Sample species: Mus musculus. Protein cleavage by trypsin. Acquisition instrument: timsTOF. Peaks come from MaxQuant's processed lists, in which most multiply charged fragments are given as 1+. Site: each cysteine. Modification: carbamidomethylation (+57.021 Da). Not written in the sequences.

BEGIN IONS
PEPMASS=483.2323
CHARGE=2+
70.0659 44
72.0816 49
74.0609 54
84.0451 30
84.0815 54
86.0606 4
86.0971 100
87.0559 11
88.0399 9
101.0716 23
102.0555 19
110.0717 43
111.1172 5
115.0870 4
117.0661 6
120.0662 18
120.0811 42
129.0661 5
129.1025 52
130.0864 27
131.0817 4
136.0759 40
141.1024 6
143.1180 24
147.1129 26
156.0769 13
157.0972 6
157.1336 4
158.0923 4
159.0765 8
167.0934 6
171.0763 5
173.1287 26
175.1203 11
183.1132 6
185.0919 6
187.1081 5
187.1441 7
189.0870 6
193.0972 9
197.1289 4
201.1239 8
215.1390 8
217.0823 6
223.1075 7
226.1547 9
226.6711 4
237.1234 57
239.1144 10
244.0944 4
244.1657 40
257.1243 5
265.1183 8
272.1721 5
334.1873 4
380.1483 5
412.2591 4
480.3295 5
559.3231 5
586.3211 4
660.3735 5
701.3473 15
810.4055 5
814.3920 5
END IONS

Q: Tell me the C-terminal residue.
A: K, lysine.

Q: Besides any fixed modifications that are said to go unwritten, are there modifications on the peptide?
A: None to report.

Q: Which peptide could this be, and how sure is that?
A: {"TYDVQDPK": 0.95}

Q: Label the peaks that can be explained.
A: P immonium = 70.0659; V immonium = 72.0816; a1 = 74.0609; Q-NH3 immonium = 84.0451; K-NH3 immonium = 84.0815; D immonium = 88.0399; Q immonium = 101.0716; y1-H2O = 129.1025; y1-NH3 = 130.0864; Y immonium = 136.0759; y1 = 147.1129; y2-H2O = 226.1547; a2 = 237.1234; y2 = 244.1657; b2 = 265.1183; b3 = 380.1483; y5 = 586.3211; y6 = 701.3473

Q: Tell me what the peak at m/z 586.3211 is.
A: That's y5 at m/z 586.3211, in other words the last 5 residues (VQDPK), charge 1+.

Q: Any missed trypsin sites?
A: No missed cleavages.

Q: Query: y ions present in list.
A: y1, y2, y5 and y6.

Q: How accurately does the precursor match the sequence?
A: Expected m/z 483.2324; deviation -0.1 ppm.